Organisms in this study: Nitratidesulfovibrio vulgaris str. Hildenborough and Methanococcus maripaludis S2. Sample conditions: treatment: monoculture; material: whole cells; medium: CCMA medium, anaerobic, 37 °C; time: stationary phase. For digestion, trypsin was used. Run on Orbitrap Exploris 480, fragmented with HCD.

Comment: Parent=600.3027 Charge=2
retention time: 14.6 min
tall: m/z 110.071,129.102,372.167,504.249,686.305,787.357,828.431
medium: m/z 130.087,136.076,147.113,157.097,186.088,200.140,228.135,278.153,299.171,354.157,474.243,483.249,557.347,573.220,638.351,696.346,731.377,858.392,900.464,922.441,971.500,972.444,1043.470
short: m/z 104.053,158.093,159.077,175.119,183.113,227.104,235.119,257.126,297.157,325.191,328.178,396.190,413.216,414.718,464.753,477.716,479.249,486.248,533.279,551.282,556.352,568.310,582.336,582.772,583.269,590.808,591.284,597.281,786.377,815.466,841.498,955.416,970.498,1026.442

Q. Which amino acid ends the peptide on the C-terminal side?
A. Lysine, written K.

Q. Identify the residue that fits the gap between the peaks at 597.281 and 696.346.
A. The spacing comes out at 99.065. That corresponds to valine (V), residue mass 99.068.

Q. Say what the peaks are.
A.
mz,ion
147.113,y1 +K
278.153,y2 +M
504.249,y4 +PE
731.377,y7 +GAV
828.431,y8 +P
414.718,y8^2+
483.249,y9^2+ +H
372.167,b3 +AYH
597.281,b6 +PGA
696.346,b7 +V
922.441,b9 +PE
129.102,y1-H2O
130.087,y1-NH3
474.243,y9-H2O^2+
354.157,b3-H2O
227.104,int(PE)
228.135,int(GAV)
235.119,int(HP)
551.282,int(PGAVPE)
104.053,imm(M)
110.071,imm(H)
136.076,imm(Y)

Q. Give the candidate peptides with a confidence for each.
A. AYHPGAVPEMK
Estimated confidence: secure
Other contenders: -

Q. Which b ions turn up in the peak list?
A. b3, b6, b7 and b9.

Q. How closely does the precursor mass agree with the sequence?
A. Theory gives m/z 600.2975; the error is then +8.6 ppm.

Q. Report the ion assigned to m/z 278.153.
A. The identity of the m/z 278.153 peak is y2: the last 2 residues (MK), charge 1+.